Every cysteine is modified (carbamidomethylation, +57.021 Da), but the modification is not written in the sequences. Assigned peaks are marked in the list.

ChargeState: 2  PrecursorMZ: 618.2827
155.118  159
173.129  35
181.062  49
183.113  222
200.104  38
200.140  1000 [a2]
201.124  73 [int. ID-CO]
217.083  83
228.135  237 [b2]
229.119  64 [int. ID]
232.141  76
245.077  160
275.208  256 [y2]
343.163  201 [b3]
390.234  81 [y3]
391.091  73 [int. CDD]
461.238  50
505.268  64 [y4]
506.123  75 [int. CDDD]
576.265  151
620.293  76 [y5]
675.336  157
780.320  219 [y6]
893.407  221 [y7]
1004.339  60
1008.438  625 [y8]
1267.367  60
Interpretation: NIDLCDDDKK
Confidence: confident
Mass error: +0.7 ppm; Share of listed intensity explained: 72%; Bonds covered: 7 of 9; Order not shown by the fragments: N1-I2

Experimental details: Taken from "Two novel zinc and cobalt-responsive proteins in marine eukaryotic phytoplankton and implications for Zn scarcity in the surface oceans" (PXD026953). The study asks how marine diatoms respond at the proteome level to scarce zinc and cobalt, and identifies two Zn/Co responsive proteins (ZCRP-A and ZCRP-B). In this dataset, Thalassiosira pseudonana cultures grown with added zinc (no cobalt) or with a range of added cobalt (no zinc) were analysed by label-free global proteomics. Experimental condition: organism: Thalassiosira pseudonana; strain: CCMP1335; material: whole cells; treatment: cobalt added (no zinc); time: log phase; medium: EDTA-buffered trace metal seawater medium. Digestion of the proteins employed trypsin. Measurements were performed with Q Exactive as the instrument.